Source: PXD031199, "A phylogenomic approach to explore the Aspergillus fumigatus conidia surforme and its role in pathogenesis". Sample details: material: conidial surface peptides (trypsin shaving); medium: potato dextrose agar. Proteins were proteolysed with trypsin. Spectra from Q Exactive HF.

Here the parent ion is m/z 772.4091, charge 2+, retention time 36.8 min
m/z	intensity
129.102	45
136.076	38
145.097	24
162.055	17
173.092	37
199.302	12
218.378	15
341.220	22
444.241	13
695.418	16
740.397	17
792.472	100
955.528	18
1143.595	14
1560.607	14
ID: TALDSTYPPTRPPK
Chance of being right: 90%
Theoretical neutral mass: 1542.8042 Da
Precursor error: -0.4 ppm
Source protein: Probable beta-glucosidase F (bglF, Q4WMU3)
Stretches of unproven order: T1-A2, L3-D4, S5-T6, P9-R11, P12-K14
Labelled peaks: 129.102 y(1)-H2O; 136.076 immonium Y; 145.097 a(2); 173.092 b(2); 341.220 y(3); 695.418 y(6); 792.472 y(7); 955.528 y(8); 1143.595 y(10)